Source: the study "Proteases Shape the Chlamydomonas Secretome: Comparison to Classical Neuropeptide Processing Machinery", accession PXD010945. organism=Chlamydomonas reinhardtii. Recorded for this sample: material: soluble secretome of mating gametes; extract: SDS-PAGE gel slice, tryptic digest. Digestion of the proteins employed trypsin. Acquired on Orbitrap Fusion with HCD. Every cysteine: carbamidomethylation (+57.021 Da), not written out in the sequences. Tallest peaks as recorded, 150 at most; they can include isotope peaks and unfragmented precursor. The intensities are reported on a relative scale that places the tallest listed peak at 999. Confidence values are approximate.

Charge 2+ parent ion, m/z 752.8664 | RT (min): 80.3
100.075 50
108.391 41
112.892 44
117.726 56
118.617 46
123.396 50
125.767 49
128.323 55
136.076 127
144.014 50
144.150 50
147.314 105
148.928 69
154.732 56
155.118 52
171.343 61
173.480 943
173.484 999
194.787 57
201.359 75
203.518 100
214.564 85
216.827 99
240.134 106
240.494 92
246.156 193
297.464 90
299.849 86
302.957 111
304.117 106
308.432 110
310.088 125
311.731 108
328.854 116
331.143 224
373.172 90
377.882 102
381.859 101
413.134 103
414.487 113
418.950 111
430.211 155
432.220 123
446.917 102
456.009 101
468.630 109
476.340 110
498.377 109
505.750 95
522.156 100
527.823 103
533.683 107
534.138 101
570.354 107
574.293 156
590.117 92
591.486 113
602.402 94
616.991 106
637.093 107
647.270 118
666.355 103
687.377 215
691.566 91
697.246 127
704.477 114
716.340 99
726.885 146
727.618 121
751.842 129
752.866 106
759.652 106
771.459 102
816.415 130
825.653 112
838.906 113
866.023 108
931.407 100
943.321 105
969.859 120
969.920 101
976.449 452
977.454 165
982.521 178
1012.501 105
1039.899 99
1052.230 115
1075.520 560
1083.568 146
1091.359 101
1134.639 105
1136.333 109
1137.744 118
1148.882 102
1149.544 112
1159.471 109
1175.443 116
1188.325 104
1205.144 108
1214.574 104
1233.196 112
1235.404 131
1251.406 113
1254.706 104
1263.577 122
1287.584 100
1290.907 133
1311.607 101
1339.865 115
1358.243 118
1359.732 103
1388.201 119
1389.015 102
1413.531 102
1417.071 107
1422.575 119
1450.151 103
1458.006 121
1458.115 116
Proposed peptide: LGCVVCELAAADAR
Conf.: firm
Alternative assignments: none
Chemical formula: C61H105N19O21S2
Calculated monoisotopic mass: 1503.7174 Da
Matched intensity: 16%
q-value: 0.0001
Protein: SAM-dependent MTase RsmB/NOP-type domain-containing protein (CHLRE_03g179860v5, A0A2K3DXQ0)
Precursor neutral mass: 1503.718 Da
Order not shown by the fragments: L1-C3, A11-D12, A13-R14
Peak annotations:
y2	246.156
b3	331.143
b4	430.211
y4	432.220
y6	574.293
y7	687.377
prec(2+)	752.866
y8	816.415
y9	976.449
y9 iso1	977.454
y10	1075.520